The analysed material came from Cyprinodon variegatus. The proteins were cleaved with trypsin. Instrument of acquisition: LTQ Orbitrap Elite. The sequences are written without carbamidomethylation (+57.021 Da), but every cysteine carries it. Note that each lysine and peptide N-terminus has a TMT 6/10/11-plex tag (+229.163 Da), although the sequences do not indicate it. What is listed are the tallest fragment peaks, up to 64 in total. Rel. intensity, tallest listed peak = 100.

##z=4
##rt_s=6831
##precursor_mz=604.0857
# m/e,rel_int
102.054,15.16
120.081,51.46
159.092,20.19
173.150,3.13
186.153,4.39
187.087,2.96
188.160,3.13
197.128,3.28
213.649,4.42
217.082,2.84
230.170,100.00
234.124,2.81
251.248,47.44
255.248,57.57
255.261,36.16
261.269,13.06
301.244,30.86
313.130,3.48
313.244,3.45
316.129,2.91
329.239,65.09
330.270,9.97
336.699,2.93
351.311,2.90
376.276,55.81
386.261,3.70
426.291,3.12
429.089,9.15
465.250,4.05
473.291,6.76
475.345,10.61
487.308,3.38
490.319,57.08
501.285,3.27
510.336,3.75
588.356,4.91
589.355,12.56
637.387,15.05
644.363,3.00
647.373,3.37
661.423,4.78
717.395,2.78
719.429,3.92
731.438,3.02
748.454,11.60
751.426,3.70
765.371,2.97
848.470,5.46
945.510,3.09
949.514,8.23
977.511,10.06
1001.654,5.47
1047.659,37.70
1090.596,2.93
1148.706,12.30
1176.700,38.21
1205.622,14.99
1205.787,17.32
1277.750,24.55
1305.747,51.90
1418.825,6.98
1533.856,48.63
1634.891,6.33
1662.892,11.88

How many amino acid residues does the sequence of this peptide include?
Peptide length = 14 residues.

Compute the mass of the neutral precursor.
Evaluating 4 × (m/z − 1.00728) gives 2412.314 Da.

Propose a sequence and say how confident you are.
VPYTKEELDENFNK (99%)

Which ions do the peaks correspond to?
{"E immonium": 102.05, "F immonium": 120.08, "intact tag": 230.17, "a1": 301.24, "b1": 329.24, "y1": 376.28, "b2": 426.29, "y2-NH3": 473.29, "int(KE)": 487.31, "y2": 490.32, "int(TKE)": 588.36, "b3": 589.36, "y3": 637.39, "int(TKEE)": 717.40, "int(PYTK)": 719.43, "y4": 751.43, "int(PYTKE)": 848.47, "int(PYTKEE)": 977.51, "b5": 1047.66, "a6": 1148.71, "b6": 1176.70, "a7": 1277.75, "b7": 1305.75, "b8": 1418.83, "b9": 1533.86, "b10": 1662.89}

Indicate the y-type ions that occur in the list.
y1, y2, y3 and y4.